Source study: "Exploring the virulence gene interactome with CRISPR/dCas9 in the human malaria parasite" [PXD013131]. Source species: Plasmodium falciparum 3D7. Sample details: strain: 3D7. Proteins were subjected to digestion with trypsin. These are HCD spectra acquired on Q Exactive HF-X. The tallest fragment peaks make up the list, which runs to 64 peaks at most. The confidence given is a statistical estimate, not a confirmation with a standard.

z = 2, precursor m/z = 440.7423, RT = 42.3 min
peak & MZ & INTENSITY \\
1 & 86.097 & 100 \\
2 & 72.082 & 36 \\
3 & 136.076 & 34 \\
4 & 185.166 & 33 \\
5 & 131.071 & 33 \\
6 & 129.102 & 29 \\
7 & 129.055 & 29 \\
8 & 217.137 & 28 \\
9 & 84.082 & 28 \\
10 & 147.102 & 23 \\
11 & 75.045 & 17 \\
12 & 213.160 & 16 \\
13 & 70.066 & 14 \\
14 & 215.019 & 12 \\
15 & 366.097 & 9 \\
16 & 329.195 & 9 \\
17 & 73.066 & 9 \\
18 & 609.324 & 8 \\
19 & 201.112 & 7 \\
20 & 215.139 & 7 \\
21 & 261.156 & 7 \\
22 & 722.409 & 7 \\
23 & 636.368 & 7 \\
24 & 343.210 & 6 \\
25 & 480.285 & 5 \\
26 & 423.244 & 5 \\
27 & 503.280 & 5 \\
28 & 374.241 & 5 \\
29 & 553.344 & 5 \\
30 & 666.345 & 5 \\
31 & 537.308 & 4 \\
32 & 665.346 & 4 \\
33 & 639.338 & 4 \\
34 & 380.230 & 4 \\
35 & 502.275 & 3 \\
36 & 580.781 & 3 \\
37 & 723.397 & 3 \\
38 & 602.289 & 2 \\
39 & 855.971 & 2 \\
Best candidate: ITEYINK (uncertain, 50%) / LTEYLNK (uncertain, 50%)
Leucine and isoleucine cannot be told apart here.
Fragment ions, taking the likeliest candidate: y2 at 261.156 | y3 at 374.241 | y4 at 537.308 | y5 at 666.345 | b2 at 215.139 | y1-H2O at 129.102 | Imm-K-NH3 at 84.082 | Imm-L/I at 86.097 | Imm-Y at 136.076